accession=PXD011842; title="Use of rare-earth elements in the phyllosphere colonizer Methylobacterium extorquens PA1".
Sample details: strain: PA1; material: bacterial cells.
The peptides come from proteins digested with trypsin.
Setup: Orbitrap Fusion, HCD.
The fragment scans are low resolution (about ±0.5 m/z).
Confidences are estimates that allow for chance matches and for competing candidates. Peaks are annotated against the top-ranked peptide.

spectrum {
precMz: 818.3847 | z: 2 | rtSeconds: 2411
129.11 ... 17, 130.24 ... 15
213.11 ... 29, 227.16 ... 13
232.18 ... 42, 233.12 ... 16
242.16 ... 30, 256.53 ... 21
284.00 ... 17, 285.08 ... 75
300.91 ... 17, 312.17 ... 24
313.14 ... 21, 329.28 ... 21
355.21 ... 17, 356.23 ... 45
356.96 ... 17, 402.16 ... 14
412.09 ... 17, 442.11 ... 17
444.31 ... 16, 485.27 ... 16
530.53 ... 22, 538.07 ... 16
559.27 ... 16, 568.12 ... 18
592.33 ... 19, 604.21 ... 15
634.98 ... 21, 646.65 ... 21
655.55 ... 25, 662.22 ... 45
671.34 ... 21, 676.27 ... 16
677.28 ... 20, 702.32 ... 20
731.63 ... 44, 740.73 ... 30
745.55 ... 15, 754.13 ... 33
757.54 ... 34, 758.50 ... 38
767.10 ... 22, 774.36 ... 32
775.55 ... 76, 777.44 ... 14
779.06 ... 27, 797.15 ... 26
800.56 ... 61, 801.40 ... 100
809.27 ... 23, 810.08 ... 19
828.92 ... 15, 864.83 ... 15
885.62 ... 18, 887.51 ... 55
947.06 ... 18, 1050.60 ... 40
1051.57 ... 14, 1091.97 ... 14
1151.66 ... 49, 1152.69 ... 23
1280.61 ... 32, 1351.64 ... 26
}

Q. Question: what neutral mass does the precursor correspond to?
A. The value is 1634.755 Da, the product of (m/z − 1.00728) and 2.

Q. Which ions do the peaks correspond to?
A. y3 +AHK at 355.21 | y7 at 671.34 | y9 +TD at 887.51 | y9++ at 444.31 | y10 +Y at 1050.60 | y11 +T at 1151.66 | y12 +E at 1280.61 | y13 +A at 1351.64 | y13++ at 676.27 | b2 +[Carbamyl]-LQ at 285.08 | b3 +A at 356.23 | b4 +E at 485.27 | b14++ at 745.55 | a1 or y1-H2O at 129.11 | precursor-H2O++ at 809.27 | y10 iso1 at 1051.57 | y11 iso1 at 1152.69

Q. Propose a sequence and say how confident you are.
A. [Carbamyl]-LQAETYTDGSTAAHK
Certainty: high, 85%
Other contenders: other, very low, 15%

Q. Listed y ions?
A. y3, y7, y9, y10, y11, y12 and y13.

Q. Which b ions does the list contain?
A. b2, b3, b4 and b14.